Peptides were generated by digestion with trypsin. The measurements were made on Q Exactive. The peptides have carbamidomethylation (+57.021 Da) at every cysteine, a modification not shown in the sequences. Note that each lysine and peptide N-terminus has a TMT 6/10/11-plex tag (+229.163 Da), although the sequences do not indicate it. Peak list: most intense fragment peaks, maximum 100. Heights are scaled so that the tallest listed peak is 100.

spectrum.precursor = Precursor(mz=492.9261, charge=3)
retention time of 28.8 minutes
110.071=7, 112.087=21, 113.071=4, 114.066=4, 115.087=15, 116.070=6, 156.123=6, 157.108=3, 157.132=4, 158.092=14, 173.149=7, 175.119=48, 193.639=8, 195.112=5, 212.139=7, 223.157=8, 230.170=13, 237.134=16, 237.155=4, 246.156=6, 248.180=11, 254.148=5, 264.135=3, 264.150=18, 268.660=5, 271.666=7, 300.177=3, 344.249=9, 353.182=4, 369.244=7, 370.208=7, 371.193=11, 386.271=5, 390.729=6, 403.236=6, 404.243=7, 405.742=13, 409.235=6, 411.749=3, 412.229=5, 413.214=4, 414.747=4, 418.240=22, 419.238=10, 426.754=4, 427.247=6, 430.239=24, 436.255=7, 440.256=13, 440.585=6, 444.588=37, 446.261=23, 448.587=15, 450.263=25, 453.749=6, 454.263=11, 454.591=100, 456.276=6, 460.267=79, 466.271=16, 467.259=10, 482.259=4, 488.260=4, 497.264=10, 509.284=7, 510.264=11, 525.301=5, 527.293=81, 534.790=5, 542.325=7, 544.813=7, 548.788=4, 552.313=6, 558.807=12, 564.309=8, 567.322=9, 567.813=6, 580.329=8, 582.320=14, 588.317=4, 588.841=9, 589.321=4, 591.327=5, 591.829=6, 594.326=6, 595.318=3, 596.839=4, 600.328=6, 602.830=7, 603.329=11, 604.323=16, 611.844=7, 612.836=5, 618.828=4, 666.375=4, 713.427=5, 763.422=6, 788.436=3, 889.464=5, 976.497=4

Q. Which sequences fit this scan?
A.
  RSS(+79.97)GPRPPSAR	0.95

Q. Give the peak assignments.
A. 112.09: imm. R-NH3 | 157.11: y1-H2O | 158.09: y1-NH3 | 175.12: y1 | 193.64: b1²⁺ | 230.17: cleaved tag | 237.16: b2²⁺ | 246.16: y2 | 264.15: y5²⁺ | 271.67: b3-H3PO4²⁺ | 300.18: b4-H3PO4²⁺ | 353.18: internal PPSA | 386.27: b1 | 390.73: y7²⁺ | 412.23: y4-H2O | 413.21: y4-NH3 | 419.24: y8²⁺ | 426.75: b6-H3PO4²⁺ | 430.24: y4 | 453.75: y9-H3PO4²⁺ | 456.28: b2-NH3 | 460.27: precursor-H3PO4³⁺ | 497.26: y10-H3PO4²⁺ | 509.28: y5-H2O | 510.26: y5-NH3 | 527.29: y5 | 542.33: b3-H3PO4 | 567.32: b9-H3PO4²⁺ | 763.42: y7-NH3

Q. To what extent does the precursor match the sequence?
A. The theoretical value, m/z 492.9260, yields a relative error of +0.2 ppm.

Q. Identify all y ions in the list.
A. y1, y2, y4, y5, y7 and y8.